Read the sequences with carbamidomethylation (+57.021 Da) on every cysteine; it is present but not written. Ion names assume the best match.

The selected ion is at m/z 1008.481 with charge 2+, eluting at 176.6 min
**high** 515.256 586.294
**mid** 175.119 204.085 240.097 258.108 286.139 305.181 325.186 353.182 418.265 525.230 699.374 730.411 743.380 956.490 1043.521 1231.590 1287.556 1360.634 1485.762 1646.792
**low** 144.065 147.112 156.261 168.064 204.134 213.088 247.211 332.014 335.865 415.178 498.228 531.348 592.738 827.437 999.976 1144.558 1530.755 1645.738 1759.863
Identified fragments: y1 +R 175.119, y4 +PQD 515.256, y5 +A 586.294, y6 +L 699.374, y7 +Q 827.437, y10 +TSE 1144.558, y11 +S 1231.590, y12 +E 1360.634, b2 +EQ 258.108, y4-17 498.228, b2-18 240.097, b3-18 353.182, b5-18 525.230, int. IDG 286.139
Likeliest peptide: EQIDGLESTSEQLAPQDR
ID confidence: confident
Monoisotopic mass: 2014.9443 Da; Intensity explained: 64%; Cleavages seen: 9 of 17; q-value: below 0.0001; Residues the ladder does not order: E1-Q2, I3-L6, T9-E11, P15-D17

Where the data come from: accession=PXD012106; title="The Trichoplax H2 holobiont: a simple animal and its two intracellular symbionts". This one is from Trichoplax sp. H2. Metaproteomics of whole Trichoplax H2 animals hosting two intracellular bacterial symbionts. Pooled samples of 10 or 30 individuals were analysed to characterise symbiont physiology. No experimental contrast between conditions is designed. Experimental condition: material: whole animals. Protease used: trypsin. Recorded with HCD fragmentation (instrument: Q Exactive).